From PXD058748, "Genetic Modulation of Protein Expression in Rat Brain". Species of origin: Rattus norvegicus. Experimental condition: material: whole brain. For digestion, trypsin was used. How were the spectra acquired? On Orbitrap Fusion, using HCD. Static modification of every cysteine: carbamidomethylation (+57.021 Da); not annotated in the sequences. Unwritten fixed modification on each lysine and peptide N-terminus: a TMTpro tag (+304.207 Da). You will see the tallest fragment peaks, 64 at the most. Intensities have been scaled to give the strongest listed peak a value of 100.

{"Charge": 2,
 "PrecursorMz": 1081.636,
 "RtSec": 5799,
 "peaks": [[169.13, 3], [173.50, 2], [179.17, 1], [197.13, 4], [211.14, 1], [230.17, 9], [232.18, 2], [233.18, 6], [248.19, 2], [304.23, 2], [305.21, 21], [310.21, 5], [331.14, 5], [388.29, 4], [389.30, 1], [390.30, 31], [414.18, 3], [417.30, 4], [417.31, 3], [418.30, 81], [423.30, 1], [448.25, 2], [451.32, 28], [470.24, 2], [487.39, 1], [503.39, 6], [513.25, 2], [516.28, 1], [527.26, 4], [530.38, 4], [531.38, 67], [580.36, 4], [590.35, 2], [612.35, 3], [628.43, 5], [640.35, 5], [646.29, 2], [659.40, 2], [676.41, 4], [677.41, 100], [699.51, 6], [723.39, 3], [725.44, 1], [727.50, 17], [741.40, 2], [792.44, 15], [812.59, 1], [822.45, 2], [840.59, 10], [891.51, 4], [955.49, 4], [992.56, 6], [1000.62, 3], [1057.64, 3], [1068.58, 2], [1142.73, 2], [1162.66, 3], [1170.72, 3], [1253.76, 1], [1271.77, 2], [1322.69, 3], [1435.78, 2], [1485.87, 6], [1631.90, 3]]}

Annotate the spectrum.
int(PV-28)	169.13
int(PV)	197.13
int(LP)	211.14
tag ion	305.21
int(LPV)	310.21
int(LCG)	331.14
a1	390.30
b1	418.30
int(LPVL)	423.30
y1	451.32
int(PVLC)	470.24
a2	503.39
int(PVLCG)	527.26
b2	531.38
y2	580.36
b3	628.43
int(PVLCGL)	640.35
y3-18	659.40
y3	677.41
a4	699.51
b4	727.50
y4	792.44
a5	812.59
b5	840.59
y5	891.51
y6	992.56
b6	1000.62
b7	1057.64
a8	1142.73
y8	1162.66
b8	1170.72
b9-18	1253.76
b9	1271.77
y9	1322.69
y10	1435.78
b11	1485.87
y12	1631.90

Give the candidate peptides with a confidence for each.
1) ILPVLCGLTVDPEK - confident

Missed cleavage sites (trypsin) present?
Missed sites: 0.

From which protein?
N-terminal kinase-like protein (Scyl1, Q5M9F8), residues 507 to 520.

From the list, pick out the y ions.
y1, y2, y3, y4, y5, y6, y8, y9, y10 and y12.